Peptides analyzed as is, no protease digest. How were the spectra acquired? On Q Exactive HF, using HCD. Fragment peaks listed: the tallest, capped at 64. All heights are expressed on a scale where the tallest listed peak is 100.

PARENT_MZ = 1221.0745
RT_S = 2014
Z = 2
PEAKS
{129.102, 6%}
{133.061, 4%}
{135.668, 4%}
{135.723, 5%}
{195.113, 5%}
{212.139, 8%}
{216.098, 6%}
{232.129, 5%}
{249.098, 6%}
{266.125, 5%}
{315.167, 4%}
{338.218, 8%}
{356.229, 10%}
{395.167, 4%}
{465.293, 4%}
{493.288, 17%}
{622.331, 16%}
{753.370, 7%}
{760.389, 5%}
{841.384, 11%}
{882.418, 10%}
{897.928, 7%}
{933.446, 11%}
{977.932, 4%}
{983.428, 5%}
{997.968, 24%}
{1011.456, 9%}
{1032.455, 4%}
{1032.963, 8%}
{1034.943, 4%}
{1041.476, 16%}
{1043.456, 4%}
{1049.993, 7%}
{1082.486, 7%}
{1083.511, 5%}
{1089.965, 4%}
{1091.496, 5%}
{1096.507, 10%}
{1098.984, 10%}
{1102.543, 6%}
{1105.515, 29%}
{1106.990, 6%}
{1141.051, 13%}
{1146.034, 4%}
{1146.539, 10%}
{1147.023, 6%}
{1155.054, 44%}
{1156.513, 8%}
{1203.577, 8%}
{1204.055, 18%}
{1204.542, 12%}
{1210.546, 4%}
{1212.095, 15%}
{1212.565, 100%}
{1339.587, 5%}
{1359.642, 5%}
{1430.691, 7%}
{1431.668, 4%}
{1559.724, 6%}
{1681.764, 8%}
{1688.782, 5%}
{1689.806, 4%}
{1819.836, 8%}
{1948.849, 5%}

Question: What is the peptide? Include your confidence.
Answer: KVQHEMEEAQERADIAESQVN
Assignment confidence: firm

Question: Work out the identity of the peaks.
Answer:
  133.061 y1
  216.098 SQ internal
  232.129 y2
  266.125 QH internal
  315.167 SQV internal
  338.218 b3-H2O
  356.229 b3
  395.167 QHE internal
  465.293 a4
  493.288 b4
  622.331 b5
  753.370 b6
  760.389 y7
  841.384 b14(2+)
  882.418 b7
  897.928 b15(2+)
  933.446 b16(2+)
  997.968 b17(2+)
  1011.456 b8
  1032.963 b18-NH3(2+)
  1034.943 y18-NH3(2+)
  1041.476 b18(2+)
  1043.456 y18(2+)
  1082.486 b9
  1096.507 b19-H2O(2+)
  1098.984 y19-NH3(2+)
  1102.543 y10
  1105.515 b19(2+)
  1146.034 b20-H2O(2+)
  1146.539 b20-NH3(2+)
  1155.054 b20(2+)
  1210.546 b10
  1212.565 p-NH3(2+)
  1339.587 b11
  1359.642 y12
  1430.691 y13
  1559.724 y14
  1681.764 b14
  1688.782 y15
  1819.836 y16
  1948.849 y17

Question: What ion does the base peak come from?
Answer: The peak at m/z 1212.565 is the ion p-NH3(2+), which here means the whole peptide after loss of ammonia.

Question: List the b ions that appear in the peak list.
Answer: b3, b4, b5, b6, b7, b8, b9, b10, b11, b14, b15, b16, b17, b18, b19 and b20.